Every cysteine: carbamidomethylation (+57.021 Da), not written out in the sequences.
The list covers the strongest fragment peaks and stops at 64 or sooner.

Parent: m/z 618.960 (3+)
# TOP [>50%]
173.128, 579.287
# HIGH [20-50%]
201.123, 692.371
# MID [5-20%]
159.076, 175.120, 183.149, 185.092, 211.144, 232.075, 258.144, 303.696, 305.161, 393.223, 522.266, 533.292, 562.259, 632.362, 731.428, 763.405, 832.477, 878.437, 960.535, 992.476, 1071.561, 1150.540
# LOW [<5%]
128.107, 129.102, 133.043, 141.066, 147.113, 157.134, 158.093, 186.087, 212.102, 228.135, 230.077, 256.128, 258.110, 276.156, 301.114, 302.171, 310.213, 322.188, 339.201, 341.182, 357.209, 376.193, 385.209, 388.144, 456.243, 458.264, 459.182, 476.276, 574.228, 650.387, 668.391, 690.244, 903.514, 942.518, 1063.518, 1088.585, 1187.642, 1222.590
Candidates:
* SITTACASANDAIGEAFR: 99%
Modified residues: only the fixed ones | Chemical formula: C76H123N23O29S | Backbone bonds with an ion: 13 of 17 | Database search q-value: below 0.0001 | Organism: Streptococcus mutans | Residues the ladder does not order: S1-I2, T4-A7
Fragment matches: y(5)+ = 579.287, a(2)+ = 173.128, y(6)+ = 692.371, b(2)+ = 201.123, y(7)+ = 763.405, y(3)+ = 393.223, y(1)+ = 175.120, y(9)+ = 992.476, y(8)+ = 878.437, y(4)+ = 522.266, y(11)+ = 1150.540, int(AS) = 159.076, int(AC) = 232.075, y(2)-NH3+ = 305.161, y(5)-NH3+ = 562.259, int(ND) = 230.077, y(3)-NH3+ = 376.193, y(1)-NH3+ = 158.093, b(5)-H2O+ = 456.243, int(AND) = 301.114, b(4)-H2O+ = 385.209, y(2)+ = 322.188, b(3)+ = 302.171, int(GEA) = 258.110, imm. C(cam) = 133.043, y(10)+ = 1063.518, int(SAND) = 388.144, int(AS-H2O) = 141.066, int(AN) = 186.087

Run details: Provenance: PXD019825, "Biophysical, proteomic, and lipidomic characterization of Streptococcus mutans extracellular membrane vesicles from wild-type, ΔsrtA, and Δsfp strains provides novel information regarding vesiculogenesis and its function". The sample is from Streptococcus mutans serotype C. The sample: material: cytoplasmic membrane; medium: Terleckyj defined medium; genotype: sfp deletion. Proteins were proteolysed with trypsin. Which instrument? Q Exactive HF.